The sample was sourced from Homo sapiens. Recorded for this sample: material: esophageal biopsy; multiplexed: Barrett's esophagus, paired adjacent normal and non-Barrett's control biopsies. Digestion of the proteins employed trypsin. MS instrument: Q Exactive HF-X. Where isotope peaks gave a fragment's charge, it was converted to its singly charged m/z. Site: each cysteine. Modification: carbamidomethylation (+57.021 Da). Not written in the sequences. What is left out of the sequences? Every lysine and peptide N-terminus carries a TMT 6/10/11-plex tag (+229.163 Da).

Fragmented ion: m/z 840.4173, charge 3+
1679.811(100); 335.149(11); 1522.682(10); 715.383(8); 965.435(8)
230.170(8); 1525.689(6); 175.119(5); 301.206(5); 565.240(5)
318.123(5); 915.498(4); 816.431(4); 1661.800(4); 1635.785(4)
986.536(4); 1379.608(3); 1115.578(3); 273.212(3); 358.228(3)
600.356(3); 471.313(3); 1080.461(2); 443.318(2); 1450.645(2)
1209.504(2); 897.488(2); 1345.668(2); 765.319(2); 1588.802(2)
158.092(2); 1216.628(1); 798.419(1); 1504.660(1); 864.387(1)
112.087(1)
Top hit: RLDGESSELQEQMVEQQQR
Confidence: 0.60
Observed mass: 2518.230 Da
Fragment annotation: [(112.087, "Imm-R-NH3"), (158.092, "y1-NH3"), (175.119, "y1"), (230.170, "intact tag"), (1216.628, "b9")]